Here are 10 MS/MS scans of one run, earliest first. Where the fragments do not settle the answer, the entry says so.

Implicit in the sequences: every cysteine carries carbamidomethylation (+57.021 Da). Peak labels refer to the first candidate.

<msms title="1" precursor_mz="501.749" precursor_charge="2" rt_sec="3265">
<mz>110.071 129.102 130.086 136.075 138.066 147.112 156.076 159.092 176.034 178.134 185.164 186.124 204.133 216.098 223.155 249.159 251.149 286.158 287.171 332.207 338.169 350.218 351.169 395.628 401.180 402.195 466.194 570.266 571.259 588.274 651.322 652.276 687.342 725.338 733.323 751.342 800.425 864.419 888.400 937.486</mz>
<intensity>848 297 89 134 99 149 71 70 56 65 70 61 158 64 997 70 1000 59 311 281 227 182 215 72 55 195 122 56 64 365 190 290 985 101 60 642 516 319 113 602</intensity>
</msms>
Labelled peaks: y6+ = 652.276, y7+ = 751.342, y8+ = 864.419, b2+ = 251.149, b3+ = 350.218, y7-H2O+ = 733.323, b3-H2O+ = 332.207, a2+ = 223.155, immonium H = 110.071
Call: HLVDGSMSR via the M+1 peak
Confidence in the match: 40%

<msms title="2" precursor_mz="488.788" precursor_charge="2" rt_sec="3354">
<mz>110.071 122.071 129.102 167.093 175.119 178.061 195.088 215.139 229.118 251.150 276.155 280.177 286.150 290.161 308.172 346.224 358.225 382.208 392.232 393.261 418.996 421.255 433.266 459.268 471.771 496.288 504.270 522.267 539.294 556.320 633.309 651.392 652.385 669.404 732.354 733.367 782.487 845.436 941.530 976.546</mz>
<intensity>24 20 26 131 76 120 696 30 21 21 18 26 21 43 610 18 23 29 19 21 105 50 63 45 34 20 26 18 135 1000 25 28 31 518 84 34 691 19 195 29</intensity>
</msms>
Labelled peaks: y1+ = 175.119, y4+ = 459.268, y5+ = 556.320, y6+ = 669.404, y7+ = 782.487, b2+ = 195.088, b3+ = 308.172, b4+ = 421.255, y2-NH3+ = 286.150, y5-NH3+ = 539.294, b3-H2O+ = 290.161, a2+ = 167.093, a3+ = 280.177, a4+ = 393.261, internal-HL = 251.150, internal-PGVQ = 382.208, immonium H = 110.071
Call: GHLLPGVQR
Confidence in the match: 99%

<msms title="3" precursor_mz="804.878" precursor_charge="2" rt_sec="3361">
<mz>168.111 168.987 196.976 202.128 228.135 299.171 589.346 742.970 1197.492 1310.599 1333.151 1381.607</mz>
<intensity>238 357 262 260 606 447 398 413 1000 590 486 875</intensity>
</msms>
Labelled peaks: y10+ = 1197.492, y11+ = 1310.599, y12+ = 1381.607, b2+ = 228.135, b3+ = 299.171
Call: VQALEEANNDLENK plus a sodium ion in place of a proton (+21.982 Da), site not determined
Confidence in the match: 40%

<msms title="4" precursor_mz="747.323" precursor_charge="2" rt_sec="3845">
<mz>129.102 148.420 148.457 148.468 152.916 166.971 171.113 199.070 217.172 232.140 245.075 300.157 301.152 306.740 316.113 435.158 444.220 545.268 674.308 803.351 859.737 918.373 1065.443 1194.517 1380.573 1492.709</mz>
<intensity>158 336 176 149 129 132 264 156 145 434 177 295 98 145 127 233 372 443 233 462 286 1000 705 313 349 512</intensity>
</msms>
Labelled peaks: no assignments
Call: no reliable match

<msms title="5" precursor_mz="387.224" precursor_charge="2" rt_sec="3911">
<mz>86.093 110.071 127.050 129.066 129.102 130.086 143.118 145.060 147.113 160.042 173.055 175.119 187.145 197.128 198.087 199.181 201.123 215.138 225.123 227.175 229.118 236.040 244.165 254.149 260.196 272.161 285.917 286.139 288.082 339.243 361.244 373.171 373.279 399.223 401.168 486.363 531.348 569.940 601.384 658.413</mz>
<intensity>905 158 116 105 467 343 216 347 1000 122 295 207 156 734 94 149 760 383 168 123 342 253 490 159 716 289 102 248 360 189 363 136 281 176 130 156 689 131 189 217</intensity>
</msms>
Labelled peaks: y1+ = 147.113, y2+ = 260.196, y3+ = 373.279, y4+ = 486.363, y5+ = 601.384, y6+ = 658.413, b2+ = 173.055, b3+ = 288.082, b4+ = 401.168, y1-H2O+ = 129.102, y1-NH3+ = 130.086, a2+ = 145.060, a4+ = 373.171, internal-GDL = 286.139, internal-GDLI = 399.223
Call: DGDLIIK
Confidence in the match: 99%

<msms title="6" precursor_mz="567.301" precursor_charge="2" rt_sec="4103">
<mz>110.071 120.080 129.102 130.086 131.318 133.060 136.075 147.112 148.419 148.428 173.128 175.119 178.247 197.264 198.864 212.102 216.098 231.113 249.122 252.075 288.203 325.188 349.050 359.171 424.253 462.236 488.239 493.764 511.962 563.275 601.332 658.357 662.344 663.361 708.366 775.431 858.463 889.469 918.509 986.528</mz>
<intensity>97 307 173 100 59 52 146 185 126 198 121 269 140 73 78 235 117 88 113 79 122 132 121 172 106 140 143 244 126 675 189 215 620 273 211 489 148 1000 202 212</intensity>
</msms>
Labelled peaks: y1+ = 175.119, y5+ = 563.275, y6+ = 662.344, y7+ = 775.431, y8+ = 889.469, y9+ = 986.528, y9++ = 493.764, b3+ = 359.171, b6+ = 658.357, internal-PN = 212.102, internal-PNL = 325.188, internal-PNLV = 424.253, immonium F = 120.080
Call: FPNLVSGTE(me)R
Confidence in the match: 75%

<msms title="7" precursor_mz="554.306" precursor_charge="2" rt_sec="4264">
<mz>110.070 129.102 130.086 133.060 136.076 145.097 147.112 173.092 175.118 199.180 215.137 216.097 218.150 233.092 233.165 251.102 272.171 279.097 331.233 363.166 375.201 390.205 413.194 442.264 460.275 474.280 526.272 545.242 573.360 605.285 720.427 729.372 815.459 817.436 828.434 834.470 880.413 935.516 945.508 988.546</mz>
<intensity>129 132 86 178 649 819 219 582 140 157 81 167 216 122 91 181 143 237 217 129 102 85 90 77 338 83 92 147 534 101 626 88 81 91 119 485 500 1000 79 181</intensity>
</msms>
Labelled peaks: no assignments
Call: no peptide assigned

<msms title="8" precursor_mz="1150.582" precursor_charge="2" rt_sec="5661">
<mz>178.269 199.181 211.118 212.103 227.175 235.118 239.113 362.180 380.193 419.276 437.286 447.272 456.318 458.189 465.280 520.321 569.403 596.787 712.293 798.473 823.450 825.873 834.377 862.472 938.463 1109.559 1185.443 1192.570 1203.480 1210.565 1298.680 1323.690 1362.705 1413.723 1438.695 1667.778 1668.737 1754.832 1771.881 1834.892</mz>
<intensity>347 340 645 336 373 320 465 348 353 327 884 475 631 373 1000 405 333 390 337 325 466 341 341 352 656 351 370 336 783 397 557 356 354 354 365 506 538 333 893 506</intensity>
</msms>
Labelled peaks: y4+ = 520.321, y7+ = 862.472, y12+ = 1362.705, b2+ = 227.175, b4+ = 465.280, b7+ = 823.450, b8+ = 938.463, b10+ = 1109.559, b11+ = 1210.565, b12+ = 1323.690, b13+ = 1438.695, b15+ = 1667.778, b15++ = 834.377, y4-CH4SO+ = 456.318, y5-CH4SO+ = 569.403, y7-CH4SO+ = 798.473, y13-CH4SO+ = 1413.723, y16-CH4SO+ = 1771.881, b4-H2O+ = 447.272, b11-H2O+ = 1192.570, b11-H2O++ = 596.787, b15-NH3++ = 825.873, a2+ = 199.181, a4+ = 437.286, internal-TH-CO = 211.118, internal-PN = 212.103, internal-HP = 235.118, internal-TH = 239.113, internal-LDND = 458.189
Call: IITHPNFN(deam)GNTLDNDIM(ox)LIK
Confidence in the match: 98%

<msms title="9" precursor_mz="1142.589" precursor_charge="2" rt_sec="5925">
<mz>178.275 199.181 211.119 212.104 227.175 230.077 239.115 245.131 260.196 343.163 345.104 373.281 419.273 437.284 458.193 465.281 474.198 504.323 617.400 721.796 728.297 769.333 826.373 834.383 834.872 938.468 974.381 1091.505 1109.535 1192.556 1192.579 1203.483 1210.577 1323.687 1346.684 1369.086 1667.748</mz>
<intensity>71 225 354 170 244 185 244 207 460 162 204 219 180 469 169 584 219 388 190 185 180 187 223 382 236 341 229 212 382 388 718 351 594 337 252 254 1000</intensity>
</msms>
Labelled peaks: y2+ = 260.196, y3+ = 373.281, y4+ = 504.323, y5+ = 617.400, y12+ = 1346.684, b2+ = 227.175, b4+ = 465.281, b8+ = 938.468, b10+ = 1109.535, b11+ = 1210.577, b12+ = 1323.687, b15+ = 1667.748, b15++ = 834.383, b11-H2O+ = 1192.579, a2+ = 199.181, a4+ = 437.284, internal-TH-CO = 211.119, internal-PN = 212.104, internal-DN = 230.077, internal-TH = 239.115, internal-IM = 245.131, internal-DND = 345.104, internal-PNFN(deam) = 474.198
Call: IITHPNFN(deam)GNTLDNDIMLIK
Confidence in the match: 90%
Close rivals: IITHPN(deam)FNGNTLDNDIMLIK (10%)

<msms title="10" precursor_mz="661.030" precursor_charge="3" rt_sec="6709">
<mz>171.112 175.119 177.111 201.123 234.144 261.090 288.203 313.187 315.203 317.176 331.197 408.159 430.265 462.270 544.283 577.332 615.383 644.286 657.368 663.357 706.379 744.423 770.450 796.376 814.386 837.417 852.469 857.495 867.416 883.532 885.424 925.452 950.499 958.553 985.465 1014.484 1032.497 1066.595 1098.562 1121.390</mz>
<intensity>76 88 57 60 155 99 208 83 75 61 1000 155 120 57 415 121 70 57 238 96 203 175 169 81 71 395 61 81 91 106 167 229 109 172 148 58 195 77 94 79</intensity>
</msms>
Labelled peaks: y1+ = 175.119, y5+ = 544.283, y6+ = 657.368, y7+ = 770.450, y8+ = 883.532, b9+ = 985.465
Call: IAGVEEAD(me)WILLIGTNPR
Confidence in the match: 15%
Close rivals: IAGVE(me)EADWILLIGTNPR (10%); IAGVEE(me)ADWILLIGTNPR (10%)

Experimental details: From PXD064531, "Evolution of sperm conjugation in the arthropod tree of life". Sample conditions: organism: Lepyronia quadrangularis; material: spermatostyles (pooled from several males); extract: SDS-PAGE gel slice, in-gel tryptic digest; fraction: gel slice 4. Enzyme: trypsin. Tandem mass spectra were obtained on Orbitrap Fusion Lumos.